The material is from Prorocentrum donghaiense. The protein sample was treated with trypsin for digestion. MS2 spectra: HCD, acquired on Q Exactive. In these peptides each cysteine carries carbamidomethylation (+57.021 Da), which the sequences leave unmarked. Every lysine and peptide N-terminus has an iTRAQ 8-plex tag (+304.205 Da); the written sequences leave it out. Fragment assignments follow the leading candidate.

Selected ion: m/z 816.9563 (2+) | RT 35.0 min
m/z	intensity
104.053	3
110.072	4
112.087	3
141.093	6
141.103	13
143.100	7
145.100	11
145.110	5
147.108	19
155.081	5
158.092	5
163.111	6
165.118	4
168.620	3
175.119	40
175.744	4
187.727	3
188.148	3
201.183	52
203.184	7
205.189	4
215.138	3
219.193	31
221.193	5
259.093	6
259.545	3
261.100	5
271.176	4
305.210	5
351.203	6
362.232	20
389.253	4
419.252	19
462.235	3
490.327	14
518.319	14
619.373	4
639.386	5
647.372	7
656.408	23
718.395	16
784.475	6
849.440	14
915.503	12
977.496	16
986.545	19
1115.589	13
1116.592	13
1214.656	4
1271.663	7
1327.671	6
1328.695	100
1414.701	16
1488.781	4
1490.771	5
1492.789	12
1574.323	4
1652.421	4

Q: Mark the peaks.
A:
- 1328.695: b11-NH3
- 175.119: y1
- 656.408: y6
- 362.232: b1
- 419.252: b2
- 986.545: y9
- 718.395: b5
- 977.496: b7
- 518.319: b3
- 490.327: a3
- 849.440: b6
- 1116.592: y10 M+1
- 1115.589: y10
- 915.503: y8
- 647.372: b4
- 1271.663: y12
- 784.475: y7
- 158.092: y1-NH3
- 305.210: cleaved tag
- 155.081: internal PG
- 639.386: y6-NH3
- 619.373: a4
- 1214.656: y11
- 271.176: y2-NH3
- 389.253: y3
- 104.053: imm. M
- 215.138: internal IT
- 112.087: imm. R-NH3

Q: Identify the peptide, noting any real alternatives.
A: GGVEAMQPGITLR
Conf.: 99%
Other contenders: -

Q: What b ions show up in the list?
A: b1, b2, b3, b4, b5, b6 and b7.